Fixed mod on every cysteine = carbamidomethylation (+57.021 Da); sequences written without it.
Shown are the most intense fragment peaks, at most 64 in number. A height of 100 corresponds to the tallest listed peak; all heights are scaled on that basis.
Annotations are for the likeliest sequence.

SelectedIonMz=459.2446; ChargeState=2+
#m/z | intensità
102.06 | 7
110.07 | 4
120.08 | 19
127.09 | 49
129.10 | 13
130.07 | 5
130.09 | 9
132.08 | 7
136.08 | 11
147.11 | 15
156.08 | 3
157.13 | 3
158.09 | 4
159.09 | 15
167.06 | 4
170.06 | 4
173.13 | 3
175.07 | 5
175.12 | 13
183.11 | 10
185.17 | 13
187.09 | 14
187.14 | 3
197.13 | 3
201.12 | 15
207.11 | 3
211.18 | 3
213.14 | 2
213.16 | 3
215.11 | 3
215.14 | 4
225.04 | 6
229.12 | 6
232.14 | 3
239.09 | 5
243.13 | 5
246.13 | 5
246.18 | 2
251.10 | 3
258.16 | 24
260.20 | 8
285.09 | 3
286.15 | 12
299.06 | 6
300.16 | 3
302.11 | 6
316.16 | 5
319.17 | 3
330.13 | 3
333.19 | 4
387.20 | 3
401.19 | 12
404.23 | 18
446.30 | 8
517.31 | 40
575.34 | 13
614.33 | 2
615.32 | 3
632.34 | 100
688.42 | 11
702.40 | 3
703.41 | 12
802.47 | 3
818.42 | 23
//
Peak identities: 175.12 y1 +R | 232.14 y2 +G | 333.19 y3 +T | 404.23 y4 +A | 517.31 y5 +L | 632.34 y6 +D | 818.42 y7 +W | 286.15 b2 +VW | 401.19 b3 +D | 158.09 y1-NH3 | 215.11 y2-NH3 | 316.16 y3-NH3 | 387.20 y4-NH3 | 614.33 y6-H2O | 615.32 y6-NH3 | 258.16 a2 | 201.12 internal-DL-CO | 229.12 internal-DL | 300.16 internal-DLA | 302.11 internal-WD | 159.09 W immonium
Proposed sequence: VWDLATGR (secure)
Formula: C41H64N12O12
Monoisotopic mass: 916.4767 Da
Mass error: -2.2 ppm
Precursor neutral mass: 916.475 Da

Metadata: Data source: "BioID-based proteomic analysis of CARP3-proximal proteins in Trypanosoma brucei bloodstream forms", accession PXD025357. In terms of species, the sample is from Trypanosoma brucei. Conditions of this sample: material: cells; time: bloodstream form. For digestion, trypsin was used. Instrument used: Q Exactive. These are deconvoluted peaks, so an ion of higher charge, the precursor included, can appear at its 1+ m/z.